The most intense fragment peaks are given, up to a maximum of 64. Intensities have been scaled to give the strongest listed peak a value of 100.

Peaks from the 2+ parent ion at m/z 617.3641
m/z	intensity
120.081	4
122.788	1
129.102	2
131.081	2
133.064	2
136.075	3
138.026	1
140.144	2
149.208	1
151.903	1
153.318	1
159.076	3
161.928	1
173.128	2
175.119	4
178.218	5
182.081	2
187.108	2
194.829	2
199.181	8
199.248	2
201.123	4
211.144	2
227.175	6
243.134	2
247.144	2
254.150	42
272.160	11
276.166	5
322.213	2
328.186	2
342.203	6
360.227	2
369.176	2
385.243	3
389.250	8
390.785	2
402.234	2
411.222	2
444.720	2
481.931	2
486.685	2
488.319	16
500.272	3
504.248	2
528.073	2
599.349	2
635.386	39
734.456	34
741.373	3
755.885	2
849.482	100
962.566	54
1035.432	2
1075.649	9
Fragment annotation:
y(1) +R	175.119
y(2) +T	276.166
y(3) +L	389.250
y(4) +V	488.319
y(5) +F	635.386
y(6) +V	734.456
y(7) +D	849.482
y(8) +L	962.566
y(9) +L	1075.649
b(2) +AS	159.076
b(3) +L	272.160
b(4) +L	385.243
b(5) +D	500.272
b(3)-H2O	254.150
a(2)	131.081
internal SL-CO	173.128
internal LL-CO	199.181
internal SL	201.123
internal LL	227.175
internal VF	247.144
internal LDV	328.186
internal LLD	342.203
internal FVL	360.227
immonium F	120.081
Ranking:
  ASLLDVFVLTR, 0.99
Monoisotopic mass: 1232.7129 Da
Explained intensity: 85%
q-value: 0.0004
Protein match: SUN domain-containing protein 2 (SUN2, Q9UH99)
Residues: 195-205
Organism: Homo sapiens
Precursor neutral mass: 1232.714 Da
Stretches of unproven order: A1-S2

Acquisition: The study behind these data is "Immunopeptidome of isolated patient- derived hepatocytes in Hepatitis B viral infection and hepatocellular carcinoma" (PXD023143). Species of origin: Homo sapiens. Conditions of this sample: extract: HLA-I bound peptides (immunoprecipitation). Data were acquired on peptides that had not been treated with a protease. Fragment spectra were generated by HCD and measured on Orbitrap Fusion Lumos.